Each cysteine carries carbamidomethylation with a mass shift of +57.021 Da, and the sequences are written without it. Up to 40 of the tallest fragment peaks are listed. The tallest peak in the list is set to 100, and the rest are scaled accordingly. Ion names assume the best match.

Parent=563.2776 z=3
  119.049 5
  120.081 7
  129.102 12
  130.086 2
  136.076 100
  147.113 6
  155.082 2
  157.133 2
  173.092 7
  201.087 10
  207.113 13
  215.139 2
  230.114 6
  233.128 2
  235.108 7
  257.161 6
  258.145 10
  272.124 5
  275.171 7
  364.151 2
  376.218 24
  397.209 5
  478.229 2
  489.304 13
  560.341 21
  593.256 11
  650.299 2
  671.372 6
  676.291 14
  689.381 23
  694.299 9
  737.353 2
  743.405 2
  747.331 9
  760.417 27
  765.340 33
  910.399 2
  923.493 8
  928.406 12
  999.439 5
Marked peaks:
- 147.113: y1
- 275.171: y2
- 376.218: y3
- 489.304: y4
- 560.341: y5
- 689.381: y6
- 760.417: y7
- 478.229: b4
- 593.256: b5
- 694.299: b6
- 765.340: b7
- 928.406: b8
- 999.439: b9
- 129.102: y1-H2O
- 130.086: y1-NH3
- 257.161: y2-H2O
- 258.145: y2-NH3
- 671.372: y6-H2O
- 676.291: b6-H2O
- 747.331: b7-H2O
- 910.399: b8-H2O
- 155.082: int(TA-H2O)
- 173.092: int(TA)
- 201.087: int(AE)
- 207.113: int(AY-CO)
- 215.139: int(LT)
- 230.114: int(TQ)
- 235.108: int(AY)
- 272.124: int(AEA)
- 364.151: int(FDT)
- 120.081: F immonium
- 136.076: Y immonium
ID: KSDFDTAYAEALTQK
Conf.: confident
Other contenders: none found
Modifications: none
Formula: C74H114N18O27
Theoretical neutral mass: 1686.8101 Da
Precursor mass error: +0.5 ppm
Matched intensity: 94%
Stretches of unproven order: K1-F4

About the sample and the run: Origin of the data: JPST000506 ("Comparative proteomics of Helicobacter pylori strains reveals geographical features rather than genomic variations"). Conditions of this sample: organism: Helicobacter pylori. Peptides were produced with trypsin as the protease.